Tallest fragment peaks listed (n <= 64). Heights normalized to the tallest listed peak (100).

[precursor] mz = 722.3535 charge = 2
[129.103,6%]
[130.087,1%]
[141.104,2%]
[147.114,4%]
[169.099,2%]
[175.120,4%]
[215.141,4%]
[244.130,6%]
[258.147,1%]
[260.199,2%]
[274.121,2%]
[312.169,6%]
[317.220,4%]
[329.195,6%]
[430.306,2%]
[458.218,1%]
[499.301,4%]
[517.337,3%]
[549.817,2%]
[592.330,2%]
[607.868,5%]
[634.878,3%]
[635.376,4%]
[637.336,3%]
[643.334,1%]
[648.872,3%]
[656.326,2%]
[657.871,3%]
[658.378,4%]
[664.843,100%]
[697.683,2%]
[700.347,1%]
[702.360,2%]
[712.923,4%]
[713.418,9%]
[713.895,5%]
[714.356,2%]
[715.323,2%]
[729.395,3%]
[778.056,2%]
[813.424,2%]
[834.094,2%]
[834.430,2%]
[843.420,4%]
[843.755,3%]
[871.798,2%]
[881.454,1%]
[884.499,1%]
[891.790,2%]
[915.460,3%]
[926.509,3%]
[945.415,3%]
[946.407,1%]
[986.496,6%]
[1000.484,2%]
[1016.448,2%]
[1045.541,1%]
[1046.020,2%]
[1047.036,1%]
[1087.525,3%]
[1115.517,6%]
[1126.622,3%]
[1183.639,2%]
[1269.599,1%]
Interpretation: DWRAGETEAVPGR - confident, 99%
Modifications: none; Chemical formula: C61H94N20O21; Error: +1.5 ppm; Matched intensity: 54%; Bond coverage: 8 of 12; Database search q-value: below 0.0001; Protein: nitrate reductase (quinone) (DEACI_1355, A0A8S0WF62); Protein positions: 860-872; Measured neutral mass: 1442.692 Da; Stretches of unproven order: W2-R3, G5-E6, T7-E8, P11-G12
Assignments: 664.843 y12(2+); 1115.517 b10; 986.496 y10; 329.195 y3; 312.169 y3-17; 499.301 y5; 175.120 y1; 945.415 b8; 729.395 y7; 915.460 y9; 1087.525 a10; 1016.448 b9; 656.326 y12-17(2+); 274.121 a2; 715.323 b6; 458.218 b3; 1269.599 b12
Probable second peptide in the scan: IDRENGKISLGLK, 2+, precursor 721.92. Ions: 147.114 y1; 260.199 y2; 317.220 y3; 430.306 y4; 517.337 y5; 813.424 b7; 926.509 b8; 1126.622 b10

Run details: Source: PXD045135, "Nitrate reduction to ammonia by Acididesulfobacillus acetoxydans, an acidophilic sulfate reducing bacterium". Organism of origin: Acididesulfobacillus acetoxydans. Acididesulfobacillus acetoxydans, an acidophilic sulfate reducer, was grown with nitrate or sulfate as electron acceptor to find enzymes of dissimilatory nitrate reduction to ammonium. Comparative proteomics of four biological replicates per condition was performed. Sample details: strain: DSM 29876; material: cells; medium: anoxic basal medium with glycerol and yeast extract; time: mid-exponential phase; treatment: nitrate as electron acceptor (20 mM nitrate). enzyme=trypsin. Acquisition details: instrument Orbitrap Exploris 480, fragmentation HCD.